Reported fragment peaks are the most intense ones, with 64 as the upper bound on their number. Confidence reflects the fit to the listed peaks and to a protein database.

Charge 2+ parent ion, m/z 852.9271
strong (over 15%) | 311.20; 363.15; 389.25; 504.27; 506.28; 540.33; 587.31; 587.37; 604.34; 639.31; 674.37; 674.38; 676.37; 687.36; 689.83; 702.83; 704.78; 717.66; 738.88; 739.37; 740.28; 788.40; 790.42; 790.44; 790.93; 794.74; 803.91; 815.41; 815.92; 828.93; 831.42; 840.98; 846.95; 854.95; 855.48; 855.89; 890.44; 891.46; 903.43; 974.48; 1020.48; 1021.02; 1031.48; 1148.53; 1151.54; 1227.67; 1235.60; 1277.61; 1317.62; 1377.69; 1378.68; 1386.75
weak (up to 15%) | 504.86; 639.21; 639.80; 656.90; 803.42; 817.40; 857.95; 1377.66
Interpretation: VEVTKEESEAVDTLR, 99%
Modifications: none
Formula: C71H121N19O29
Cleavages seen: 8 of 14
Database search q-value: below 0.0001
Cleavage: one end was not made by the enzyme
Residues the ladder does not order: V1-E2, T4-K5, A10-V11, T13-R15
Assignments:
389.25,y3 +TLR
504.27,y4 +D
674.38,y6 +AV
803.42,y7 +E
890.44,y8 +S
1148.53,y10 +EE
1377.69,y12 +TK
738.88,y13++ +V
815.41,b7
1031.48,b9 +SE

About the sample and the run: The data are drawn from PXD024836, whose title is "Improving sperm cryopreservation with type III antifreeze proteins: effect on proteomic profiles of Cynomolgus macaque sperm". enzyme=trypsin. The peptides were measured on timsTOF Pro.